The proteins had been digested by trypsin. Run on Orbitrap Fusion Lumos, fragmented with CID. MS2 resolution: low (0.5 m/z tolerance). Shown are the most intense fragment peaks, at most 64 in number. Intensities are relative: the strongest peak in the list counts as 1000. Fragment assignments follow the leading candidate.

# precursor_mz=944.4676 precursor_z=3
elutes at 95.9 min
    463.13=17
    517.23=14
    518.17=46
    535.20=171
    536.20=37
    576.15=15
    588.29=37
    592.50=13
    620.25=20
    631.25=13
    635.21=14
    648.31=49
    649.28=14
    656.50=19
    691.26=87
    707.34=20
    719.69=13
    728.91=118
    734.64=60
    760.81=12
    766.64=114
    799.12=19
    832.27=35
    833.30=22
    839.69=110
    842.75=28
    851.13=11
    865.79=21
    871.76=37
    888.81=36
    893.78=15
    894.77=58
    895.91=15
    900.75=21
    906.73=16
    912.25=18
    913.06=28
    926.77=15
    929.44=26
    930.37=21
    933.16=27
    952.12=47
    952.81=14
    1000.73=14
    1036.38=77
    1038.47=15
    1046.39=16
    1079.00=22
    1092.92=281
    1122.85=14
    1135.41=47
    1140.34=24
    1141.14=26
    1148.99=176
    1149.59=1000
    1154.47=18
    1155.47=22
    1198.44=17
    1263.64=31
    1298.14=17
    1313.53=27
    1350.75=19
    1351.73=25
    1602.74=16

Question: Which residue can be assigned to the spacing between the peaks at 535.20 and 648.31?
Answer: The observed gap, 113.11, agrees with the residue mass of leucine or isoleucine (L/I), 113.08.

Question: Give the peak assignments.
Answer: 535.20 is y5, 648.31 is y6, 929.44 is y9, 588.29 is b3, 839.69 is b12++, 952.12 is b14++, 691.26 is b16+++, 1092.92 is b17++, 728.91 is b17+++, 1148.99 is b18++, 766.64 is b18+++, 518.17 is y5-NH3, 1155.47 is a8, 536.20 is y5 isotope, 649.28 is y6 isotope

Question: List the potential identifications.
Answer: [+229.1629]-ENDEDDVHQRPLPQPALLPMSSN, probability 99%